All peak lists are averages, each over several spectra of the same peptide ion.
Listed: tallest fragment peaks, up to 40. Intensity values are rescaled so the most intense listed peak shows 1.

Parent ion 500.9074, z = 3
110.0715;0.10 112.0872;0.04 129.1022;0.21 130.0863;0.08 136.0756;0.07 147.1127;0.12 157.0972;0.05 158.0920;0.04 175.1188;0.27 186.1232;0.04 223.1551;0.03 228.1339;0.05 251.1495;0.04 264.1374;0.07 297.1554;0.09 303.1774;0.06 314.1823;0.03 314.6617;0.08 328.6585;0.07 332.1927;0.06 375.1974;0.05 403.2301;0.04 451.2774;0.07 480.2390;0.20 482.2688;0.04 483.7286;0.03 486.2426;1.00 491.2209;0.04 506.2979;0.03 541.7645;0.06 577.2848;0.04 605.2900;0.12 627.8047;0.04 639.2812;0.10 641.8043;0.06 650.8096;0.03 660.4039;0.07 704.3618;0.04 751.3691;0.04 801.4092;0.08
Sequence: N(deam)PQEHYN(deam)ELAKR (0.60)
Peak annotations: H immonium (110.0715); R-17 immonium (112.0872); Y immonium (136.0756); y1-17 (158.0920); y1 (175.1188)

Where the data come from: The biological material was derived from Escherichia coli. Peptide fragmentation: HCD.